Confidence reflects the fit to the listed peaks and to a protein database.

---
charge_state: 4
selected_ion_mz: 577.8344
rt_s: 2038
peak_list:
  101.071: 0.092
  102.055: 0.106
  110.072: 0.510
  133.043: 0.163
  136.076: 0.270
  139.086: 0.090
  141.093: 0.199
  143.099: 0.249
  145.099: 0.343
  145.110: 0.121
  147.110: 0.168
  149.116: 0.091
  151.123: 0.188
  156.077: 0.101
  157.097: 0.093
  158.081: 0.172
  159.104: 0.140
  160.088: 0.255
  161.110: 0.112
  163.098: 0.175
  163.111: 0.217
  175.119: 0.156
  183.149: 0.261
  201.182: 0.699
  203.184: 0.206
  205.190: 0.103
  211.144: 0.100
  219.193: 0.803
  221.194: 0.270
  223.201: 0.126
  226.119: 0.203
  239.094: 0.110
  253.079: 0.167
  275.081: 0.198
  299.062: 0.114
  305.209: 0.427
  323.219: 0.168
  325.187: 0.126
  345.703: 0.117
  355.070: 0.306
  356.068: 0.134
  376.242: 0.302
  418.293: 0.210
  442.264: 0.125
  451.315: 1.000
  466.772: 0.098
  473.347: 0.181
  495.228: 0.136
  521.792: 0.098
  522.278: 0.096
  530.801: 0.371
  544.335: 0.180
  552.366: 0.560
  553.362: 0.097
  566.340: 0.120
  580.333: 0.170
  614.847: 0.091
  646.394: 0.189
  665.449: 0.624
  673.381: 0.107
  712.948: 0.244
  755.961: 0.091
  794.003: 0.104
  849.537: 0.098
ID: QK[iTRAQ8plex]EIEQVC[Carbamidomethyl]NPIITK[iTRAQ8plex]
Confidence: 0.99
Calculated monoisotopic mass: 2307.3082 Da | Cleavages seen: 7 of 13 | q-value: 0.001
Explained peaks: 451.315 y1+ | 552.366 y2+ | 665.449 y3+ | 345.703 b3++ | 466.772 b5++ | 530.801 b6++ | 580.333 b7++ | 544.335 b2-NH3+ | 673.381 b3-NH3+ | 521.792 b6-H2O++ | 101.071 a1+ | 325.187 internal-NPI | 102.055 E immonium | 133.043 C(cam) immonium

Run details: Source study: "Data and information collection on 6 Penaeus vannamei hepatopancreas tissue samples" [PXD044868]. The sample originates from Penaeus vannamei. Shrimp (Penaeus vannamei) were injected with dsRNA against interferon regulatory factor (PvIRF) or control EGFP dsRNA, then infected with white spot syndrome virus 12 h later. Hepatopancreas was collected 12 h after infection, pooled into three subgroups per group, and profiled by iTRAQ quantitative proteomics. Conditions of this sample: material: hepatopancreas; treatment: white spot syndrome virus infection; time: 12 h post infection. Peptides were generated by digestion with trypsin. Instrument = Q Exactive HF.